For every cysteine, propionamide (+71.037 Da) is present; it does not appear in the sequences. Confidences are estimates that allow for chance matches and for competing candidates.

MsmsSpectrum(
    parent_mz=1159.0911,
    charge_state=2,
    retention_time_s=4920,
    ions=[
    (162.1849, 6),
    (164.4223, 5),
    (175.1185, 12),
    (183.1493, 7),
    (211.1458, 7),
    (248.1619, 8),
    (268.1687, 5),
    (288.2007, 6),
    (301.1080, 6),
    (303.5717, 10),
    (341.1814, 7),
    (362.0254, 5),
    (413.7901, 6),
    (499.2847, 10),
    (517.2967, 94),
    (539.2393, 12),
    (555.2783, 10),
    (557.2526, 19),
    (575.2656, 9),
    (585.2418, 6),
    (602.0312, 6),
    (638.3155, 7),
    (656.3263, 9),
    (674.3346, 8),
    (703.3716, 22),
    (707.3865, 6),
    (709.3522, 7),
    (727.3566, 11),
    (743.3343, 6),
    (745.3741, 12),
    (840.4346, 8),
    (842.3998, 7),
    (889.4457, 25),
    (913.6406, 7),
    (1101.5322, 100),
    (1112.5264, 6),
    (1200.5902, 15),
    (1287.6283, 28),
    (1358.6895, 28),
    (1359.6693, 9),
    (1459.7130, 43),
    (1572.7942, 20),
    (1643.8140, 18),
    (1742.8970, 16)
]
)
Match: TSESGLVALTASVPDWWPTATK [near certain, 99%]
Mods: none
Formula: C105H161N25O34
Intensity explained: 75%
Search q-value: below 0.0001
Organism: Bos taurus
Precursor neutral mass: 2316.168 Da
Order not shown by the fragments: T1-L6, P14-D15, P18-A20, T21-K22
Marked peaks: {"y2": 248.1619, "y5-H2O": 499.2847, "y5": 517.2967, "b6-H2O": 557.2526, "b6": 575.2656, "int. PDWW": 585.2418, "b7-H2O": 656.3263, "b7": 674.3346, "y6": 703.3716, "b8-H2O": 727.3566, "b8": 745.3741, "b9-H2O": 840.4346, "y7": 889.4457, "y9": 1101.5322, "y10": 1200.5902, "y11": 1287.6283, "y12": 1358.6895, "y13": 1459.7130, "y14": 1572.7942, "y15": 1643.8140, "y16": 1742.8970}

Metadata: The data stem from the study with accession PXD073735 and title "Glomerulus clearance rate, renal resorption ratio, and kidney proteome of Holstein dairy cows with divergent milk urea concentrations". The biological source of the sample is Bos taurus. Protease: trypsin. The instrument used was Q Exactive HF.